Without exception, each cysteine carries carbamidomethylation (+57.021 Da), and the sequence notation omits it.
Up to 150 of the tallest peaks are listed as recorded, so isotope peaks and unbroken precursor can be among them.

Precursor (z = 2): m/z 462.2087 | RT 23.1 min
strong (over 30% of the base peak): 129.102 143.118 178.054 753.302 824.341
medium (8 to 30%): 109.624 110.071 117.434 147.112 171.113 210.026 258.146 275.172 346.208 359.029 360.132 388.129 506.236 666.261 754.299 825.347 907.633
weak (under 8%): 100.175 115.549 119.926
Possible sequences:
1. VASCCAQK (secure)
Share of listed intensity explained: 68%
Bonds covered: 7 of 7
Measured neutral mass: 922.403 Da
Assigned peaks: 753.302 (y_6), 143.118 (a_2), 824.341 (y_7), 129.102 (y_1-H2O), 171.113 (b_2), 506.236 (y_4), 754.299 (y_6 isotope), 147.112 (y_1), 258.146 (b_3), 825.347 (y_7 isotope), 666.261 (y_5), 275.172 (y_2), 346.208 (y_3), 360.132 (int. CAQ)

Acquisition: Proteins were cut into peptides with trypsin. Note that the data were acquired on Q Exactive with HCD fragmentation.